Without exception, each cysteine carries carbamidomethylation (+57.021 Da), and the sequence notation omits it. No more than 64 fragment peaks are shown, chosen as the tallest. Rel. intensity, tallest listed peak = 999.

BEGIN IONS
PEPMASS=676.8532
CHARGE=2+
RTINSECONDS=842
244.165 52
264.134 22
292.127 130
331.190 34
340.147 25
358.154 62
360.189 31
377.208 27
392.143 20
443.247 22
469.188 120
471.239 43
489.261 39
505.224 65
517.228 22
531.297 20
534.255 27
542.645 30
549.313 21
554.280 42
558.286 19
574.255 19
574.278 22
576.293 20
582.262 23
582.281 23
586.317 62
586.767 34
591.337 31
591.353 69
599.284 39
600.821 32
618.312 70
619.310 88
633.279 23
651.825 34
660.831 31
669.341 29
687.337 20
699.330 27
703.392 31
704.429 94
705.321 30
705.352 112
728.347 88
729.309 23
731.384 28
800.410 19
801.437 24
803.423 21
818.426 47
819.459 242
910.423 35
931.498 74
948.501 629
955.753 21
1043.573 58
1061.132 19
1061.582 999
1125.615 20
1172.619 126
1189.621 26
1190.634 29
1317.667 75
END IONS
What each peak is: 244.165 = y2 | 591.353 = y5 | 704.429 = y6 | 819.459 = y7 | 948.501 = y8 | 1061.582 = y9 | 531.297 = y9²⁺ | 292.127 = b2 | 534.255 = b4 | 801.437 = y7-H2O | 1043.573 = y9-H2O | 1172.619 = y10-NH3 | 586.317 = y10-H2O²⁺ | 517.228 = b4-NH3 | 264.134 = a2 | 505.224 = internal EDIF
Leading candidate: YQIEDIFLSPK
Confidence: almost certain
Error: -7.8 ppm; Bonds covered: 6 of 10; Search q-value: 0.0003; Neutral mass: 1351.692 Da

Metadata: Material from Mus musculus was analysed. The study maps the interaction partners of the meiotic protein TESMIN in mouse testicular germ cells. Transgenic mice expressing TESMIN fused to BioID2 or TurboID, on Tesmin knockout or heterozygous backgrounds, were compared with wild type. Anti-FLAG immunoprecipitation and streptavidin pull-down of biotinylated proteins were followed by mass spectrometry; biotin was supplied in culture medium or by injection. Proteins were digested with trypsin. Acquired on timsTOF Pro.